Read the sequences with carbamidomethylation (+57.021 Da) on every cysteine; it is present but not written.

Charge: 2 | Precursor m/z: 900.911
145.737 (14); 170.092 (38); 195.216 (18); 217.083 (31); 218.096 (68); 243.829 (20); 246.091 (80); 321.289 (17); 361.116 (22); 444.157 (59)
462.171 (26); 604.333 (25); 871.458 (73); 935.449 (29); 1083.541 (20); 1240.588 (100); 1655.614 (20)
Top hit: NMDTVGTFEMAQELSK
ID confidence: 0.90
Modifications: none
Chemical formula: C75H121N19O28S2
Calculated mass: 1799.8070 Da
Matched intensity: 67%
Bonds covered: 6 of 15
Source protein: GMP reductase (LOC113494314, A0A7E5VJD3)
Location: 54-69
Observed mass: 1799.807 Da
Order taken from the database: N1-M2, G6-F8, E9-A11, Q12-K16
Interpreted peaks:
604.333: y5
935.449: y8
1240.588: y11
246.091: b2
361.116: b3
462.171: b4
444.157: b4-H2O
218.096: a2
217.083: internal DT

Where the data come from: The study covers Spodoptera frugiperda and Trichoplusia ni. The digestion used trypsin. Fragment m/z values are singly charged equivalents where a charge could be assigned, and as recorded otherwise.